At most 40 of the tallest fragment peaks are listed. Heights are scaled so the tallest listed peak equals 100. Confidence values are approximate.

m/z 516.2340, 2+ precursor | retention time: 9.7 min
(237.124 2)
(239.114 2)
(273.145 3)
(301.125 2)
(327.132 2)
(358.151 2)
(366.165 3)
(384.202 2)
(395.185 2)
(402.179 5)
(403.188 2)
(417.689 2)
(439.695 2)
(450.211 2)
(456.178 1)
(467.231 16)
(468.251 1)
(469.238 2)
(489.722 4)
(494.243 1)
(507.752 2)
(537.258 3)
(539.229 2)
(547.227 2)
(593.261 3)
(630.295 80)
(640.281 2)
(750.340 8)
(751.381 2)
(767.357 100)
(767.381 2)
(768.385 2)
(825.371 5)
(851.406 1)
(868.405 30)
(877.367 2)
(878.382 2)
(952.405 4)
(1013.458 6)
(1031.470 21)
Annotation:
y3: 467.231
y4: 630.295
y5: 767.357
y6: 868.405
b3: 402.179
a2: 237.124
parent: 1031.470
TH internal: 239.114
Proposed peptides:
1) YTHYYER | 99%
PTMs: none
Chemical formula: C48H62N12O14
Error: +2.5 ppm
Explained intensity: 76%
Bonds covered: 4 of 6

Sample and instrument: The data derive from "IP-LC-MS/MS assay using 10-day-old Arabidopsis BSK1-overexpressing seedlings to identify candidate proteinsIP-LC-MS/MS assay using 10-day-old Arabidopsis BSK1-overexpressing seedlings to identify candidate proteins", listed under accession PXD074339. Taxon: Arabidopsis thaliana. Proteolytic enzyme: trypsin. Instrument = timsTOF Pro; fragmentation = CID.